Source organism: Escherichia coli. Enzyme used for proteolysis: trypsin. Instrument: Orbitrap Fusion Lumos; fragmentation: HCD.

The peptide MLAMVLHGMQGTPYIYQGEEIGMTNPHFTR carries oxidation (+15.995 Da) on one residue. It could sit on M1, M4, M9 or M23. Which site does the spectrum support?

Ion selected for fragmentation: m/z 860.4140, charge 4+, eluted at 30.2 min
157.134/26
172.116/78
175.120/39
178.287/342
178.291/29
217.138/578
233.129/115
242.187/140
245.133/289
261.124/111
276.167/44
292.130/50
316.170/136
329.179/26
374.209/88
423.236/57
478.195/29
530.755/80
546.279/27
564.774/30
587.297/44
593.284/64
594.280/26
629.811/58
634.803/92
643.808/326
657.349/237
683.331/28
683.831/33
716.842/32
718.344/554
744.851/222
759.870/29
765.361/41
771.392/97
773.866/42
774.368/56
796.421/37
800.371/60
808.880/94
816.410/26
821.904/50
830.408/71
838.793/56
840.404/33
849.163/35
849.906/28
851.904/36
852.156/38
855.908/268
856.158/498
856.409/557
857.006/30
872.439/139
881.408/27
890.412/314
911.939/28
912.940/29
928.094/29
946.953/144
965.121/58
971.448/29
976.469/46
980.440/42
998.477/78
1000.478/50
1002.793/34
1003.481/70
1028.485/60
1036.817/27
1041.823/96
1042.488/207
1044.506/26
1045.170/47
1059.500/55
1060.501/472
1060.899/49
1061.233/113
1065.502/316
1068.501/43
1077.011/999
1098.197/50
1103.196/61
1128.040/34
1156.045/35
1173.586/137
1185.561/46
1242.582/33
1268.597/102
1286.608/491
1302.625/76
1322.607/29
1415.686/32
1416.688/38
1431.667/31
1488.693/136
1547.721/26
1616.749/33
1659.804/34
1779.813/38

The modified residue is M9: MLAMVLHGM[Oxidation]QGTPYIYQGEEIGMTNPHFTR. The evidence from b5 at 546.279, b7 at 796.421 and y25(3+) at 965.121 fits M9 and not M4. Fits M9, not M1: b2 at 245.133, b3 at 316.170 and y28(3+) at 1065.502. The assignment to M9 agrees with y18(3+) at 718.344, y18(2+) at 1077.011 and b12 at 1286.608, while the assignment to M23 does not.

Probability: 98%
Marked peaks:
mz,ion
175.120,y1
217.138,a2
233.129,int PY-28
245.133,b2
261.124,int PY
276.167,y2
292.130,int YQ
316.170,b3
329.179,y5(2+)
374.209,int PYI
423.236,y3
478.195,int YQGE
530.755,y9(2+)
546.279,b5
564.774,b10(2+)
587.297,y10(2+)
593.284,b11(2+)
634.803,b12-18(2+)
643.808,b12(2+)
657.349,y5
683.331,b13-18(2+)
683.831,b13-18(2+) isotope
718.344,y18(3+)
744.851,y13(2+)
771.392,y6
773.866,b14(2+)
774.368,b14(2+) isotope
796.421,b7
800.371,y14-17(2+)
808.880,y14(2+)
830.408,b15(2+)
855.908,precursor-18(4+)
856.158,precursor-17(4+)
856.409,precursor-17(4+) isotope
872.439,y7
881.408,y15-18(2+)
890.412,y15(2+)
911.939,b16(2+)
946.953,y16(2+)
965.121,y25(3+)
1000.478,b9
1003.481,y8
1028.485,y17(2+)
1041.823,y27(3+)
1042.488,y9-18
1060.501,y9
1065.502,y28(3+)
1068.501,y18-17(2+)
1077.011,y18(2+)
1103.196,y29(3+)
1156.045,y20(2+)
1173.586,y10
1185.561,b11
1268.597,b12-18
1286.608,b12
1302.625,y11
1431.667,y12
1488.693,y13
1616.749,y14
1659.804,b15
1779.813,y15